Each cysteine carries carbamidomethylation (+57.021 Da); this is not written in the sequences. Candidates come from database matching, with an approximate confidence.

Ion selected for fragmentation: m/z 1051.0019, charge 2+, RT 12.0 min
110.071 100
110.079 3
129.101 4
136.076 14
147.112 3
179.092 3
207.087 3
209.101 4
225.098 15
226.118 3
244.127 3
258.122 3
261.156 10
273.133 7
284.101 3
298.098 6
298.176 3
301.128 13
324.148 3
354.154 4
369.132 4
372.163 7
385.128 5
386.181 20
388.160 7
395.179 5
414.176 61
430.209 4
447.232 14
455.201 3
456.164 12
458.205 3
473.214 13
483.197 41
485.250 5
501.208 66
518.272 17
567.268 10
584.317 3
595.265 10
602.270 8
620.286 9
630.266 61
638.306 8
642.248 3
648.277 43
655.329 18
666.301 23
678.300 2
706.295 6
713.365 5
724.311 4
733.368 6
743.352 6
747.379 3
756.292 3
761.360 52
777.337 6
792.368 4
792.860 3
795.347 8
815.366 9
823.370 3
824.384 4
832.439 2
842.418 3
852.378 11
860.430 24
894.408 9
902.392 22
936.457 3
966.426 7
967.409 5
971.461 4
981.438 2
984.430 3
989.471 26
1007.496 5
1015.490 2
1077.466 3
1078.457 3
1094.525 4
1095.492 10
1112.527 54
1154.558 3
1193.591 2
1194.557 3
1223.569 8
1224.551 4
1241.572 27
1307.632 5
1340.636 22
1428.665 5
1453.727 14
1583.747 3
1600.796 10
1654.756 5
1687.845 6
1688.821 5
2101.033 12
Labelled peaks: 147.112 [y1]; 261.156 [y2]; 447.232 [y3]; 518.272 [y4]; 655.329 [y5]; 815.366 [y6]; 902.392 [y7]; 1112.527 [y9]; 1241.572 [y10]; 1340.636 [y11]; 1453.727 [y12]; 1600.796 [y13]; 414.176 [b3]; 501.208 [b4]; 648.277 [b5]; 761.360 [b6]; 860.430 [b7]; 989.471 [b8]; 1583.747 [b13]; 792.368 [b13(2+)]; 1654.756 [b14]; 129.101 [y1-H2O]; 244.127 [y2-NH3]; 430.209 [y3-NH3]; 638.306 [y5-NH3]; 1094.525 [y9-H2O]; 1095.492 [y9-NH3]; 1223.569 [y10-H2O]; 1224.551 [y10-NH3]; 483.197 [b4-H2O]; 630.266 [b5-H2O]; 743.352 [b6-H2O]; 842.418 [b7-H2O]; 971.461 [b8-H2O]; 1428.665 [b12-H2O]; 386.181 [a3]; 473.214 [a4]; 620.286 [a5]; 733.368 [a6]; 832.439 [a7]; 207.087 [internal HS-H2O]; 209.101 [internal HA]; 225.098 [internal HS]; 258.122 [internal AW]; 273.133 [internal YH-CO]; 298.098 [internal CH]; 298.176 [internal PIS]; 301.128 [internal YH]; 354.154 [internal HSF-H2O]; 369.132 [internal CHA]; 372.163 [internal HSF]; 385.128 [internal SCH]; 388.160 [internal YHS]; 395.179 [internal HAW]; 456.164 [internal SCHA]; 458.205 [internal PISC]; 485.250 [internal HSFL]; 595.265 [internal PISCH]; 666.301 [internal PISCHA]; 110.071 [imm. H]; 136.076 [imm. Y]
Putative peptide: (ac)-AYHSFLVEPISCHAWNK, probability 0.99
PTMs: acetylation on the N-terminus
Calculated monoisotopic mass: 2099.9887 Da
Precursor mass error: +0.2 ppm
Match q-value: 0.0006
Neutral mass: 2099.989 Da

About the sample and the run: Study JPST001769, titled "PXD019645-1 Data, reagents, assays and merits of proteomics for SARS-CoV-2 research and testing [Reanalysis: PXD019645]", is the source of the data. Proteolytic enzyme: trypsin. Instrument of acquisition: Orbitrap Fusion Lumos.